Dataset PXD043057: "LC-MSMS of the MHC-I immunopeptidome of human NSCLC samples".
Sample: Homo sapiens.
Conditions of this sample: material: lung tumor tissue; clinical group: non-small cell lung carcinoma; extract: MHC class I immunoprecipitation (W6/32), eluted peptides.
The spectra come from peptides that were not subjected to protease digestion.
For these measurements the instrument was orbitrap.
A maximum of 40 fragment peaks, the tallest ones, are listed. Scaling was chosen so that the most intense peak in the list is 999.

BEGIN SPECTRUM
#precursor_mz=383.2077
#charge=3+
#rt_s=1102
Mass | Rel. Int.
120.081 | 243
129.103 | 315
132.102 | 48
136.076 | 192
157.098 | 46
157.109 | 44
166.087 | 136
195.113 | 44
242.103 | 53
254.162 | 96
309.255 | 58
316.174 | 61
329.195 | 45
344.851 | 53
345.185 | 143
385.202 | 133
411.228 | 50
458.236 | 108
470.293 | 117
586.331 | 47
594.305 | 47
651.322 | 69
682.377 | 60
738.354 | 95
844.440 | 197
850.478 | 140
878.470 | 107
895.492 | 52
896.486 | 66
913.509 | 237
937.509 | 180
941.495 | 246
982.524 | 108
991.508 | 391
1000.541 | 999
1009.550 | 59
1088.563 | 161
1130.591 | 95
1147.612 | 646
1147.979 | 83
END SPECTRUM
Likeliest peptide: RPRSGGARGSF
P(correct): 99%
Other candidates: none close
Modifications: none | Calculated monoisotopic mass: 1146.6006 Da | Bond coverage: 8 of 10 | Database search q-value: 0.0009 | Measured neutral mass: 1146.601 Da | Residues whose order the peaks leave open: G6-A7, R8-G9
Identified fragments: {"F immonium": 120.081, "y1": 166.087, "b2": 254.162, "b8-NH3(2+)": 411.228, "y6": 594.305, "y7": 651.322, "b7": 682.377, "y8": 738.354, "b9-NH3": 878.470, "b9": 895.492, "b10": 982.524, "y10": 991.508, "prec": 1147.612}